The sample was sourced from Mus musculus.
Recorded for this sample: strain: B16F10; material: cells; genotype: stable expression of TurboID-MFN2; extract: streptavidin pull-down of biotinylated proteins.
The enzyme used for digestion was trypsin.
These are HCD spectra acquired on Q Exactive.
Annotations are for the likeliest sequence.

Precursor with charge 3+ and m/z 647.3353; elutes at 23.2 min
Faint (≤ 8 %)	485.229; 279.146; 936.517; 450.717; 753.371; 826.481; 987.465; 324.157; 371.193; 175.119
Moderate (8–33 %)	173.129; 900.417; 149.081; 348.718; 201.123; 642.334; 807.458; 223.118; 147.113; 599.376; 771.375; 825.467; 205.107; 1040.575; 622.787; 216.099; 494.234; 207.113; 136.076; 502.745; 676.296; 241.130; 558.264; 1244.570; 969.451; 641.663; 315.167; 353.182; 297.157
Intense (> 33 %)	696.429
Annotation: y1 147.113, y5 599.376, y6 696.429, y6(2+) 348.718, y7 825.467, y9 1040.575, b5 642.334, b6 771.375, b7 900.417, b7(2+) 450.717, b8 987.465, b8(2+) 494.234, b9(2+) 558.264, b10 1244.570, b10(2+) 622.787, y7-18 807.458, y8-17 936.517, b6-18 753.371, b8-18 969.451, b8-18(2+) 485.229, prec-17(3+) 641.663, int SQ 216.099, int EPP 324.157
Ranked matches:
  RKNQDEESQEPPELLK (strong, 90%)
Mods: none | Formula: C81H134N24O31 | Theoretical neutral mass: 1938.9647 Da | Error: +10.0 ppm | Share of listed intensity explained: 64% | Bonds covered: 8 of 15 | Observed mass: 1938.984 Da | Order not shown by the fragments: R1-D5, P12-L15